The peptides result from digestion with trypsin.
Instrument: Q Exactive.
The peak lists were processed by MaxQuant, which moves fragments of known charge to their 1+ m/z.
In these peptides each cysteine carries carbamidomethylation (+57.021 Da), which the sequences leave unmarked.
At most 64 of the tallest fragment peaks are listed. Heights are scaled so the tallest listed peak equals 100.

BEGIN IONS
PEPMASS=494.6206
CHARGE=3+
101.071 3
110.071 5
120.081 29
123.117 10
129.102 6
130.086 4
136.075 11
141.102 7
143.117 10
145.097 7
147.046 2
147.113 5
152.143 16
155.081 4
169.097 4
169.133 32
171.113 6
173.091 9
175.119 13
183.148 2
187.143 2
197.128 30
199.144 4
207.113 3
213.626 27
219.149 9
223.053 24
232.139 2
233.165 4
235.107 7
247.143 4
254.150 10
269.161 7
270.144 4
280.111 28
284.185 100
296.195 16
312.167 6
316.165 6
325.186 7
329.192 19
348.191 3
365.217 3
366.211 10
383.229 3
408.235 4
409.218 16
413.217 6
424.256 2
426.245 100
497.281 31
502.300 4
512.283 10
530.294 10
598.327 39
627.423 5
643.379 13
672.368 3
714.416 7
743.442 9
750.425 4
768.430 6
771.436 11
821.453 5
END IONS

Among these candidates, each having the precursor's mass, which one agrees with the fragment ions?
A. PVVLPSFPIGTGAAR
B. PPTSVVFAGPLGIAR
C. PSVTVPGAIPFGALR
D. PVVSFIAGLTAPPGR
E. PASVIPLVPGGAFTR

Pick D, PVVSFIAGLTAPPGR. Number of matched b and y ions: 4 for A, 1 for B, 1 for C, 15 for D and 2 for E.

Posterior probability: 0.99
Assignments: y4+ 426.245; y6+ 598.327; a2+ 169.133; y5+ 497.281; b2+ 197.128; immonium F 120.081; y4++ 213.626; y3+ 329.192; b3+ 296.195; y4-NH3+ 409.218; y1+ 175.119; b6+ 643.379; b8+ 771.436; int GL-CO 143.117; b5+ 530.294; b5-H2O+ 512.283; int TA 173.091; a8+ 743.442; b7+ 714.416; int AP-CO 141.102; int TA-CO 145.097; int SF 235.107; int GL 171.113; y8+ 768.430; y3-NH3+ 312.167; y9-H2O+ 821.453; int PG 155.081; y8-H2O+ 750.425; y4-H2O+ 408.235; int VV 199.144; int AP 169.097; int TAP 270.144; a5+ 502.300; b4-H2O+ 365.217; int SFI 348.191; b4+ 383.229; int SF-CO 207.113; y2+ 232.139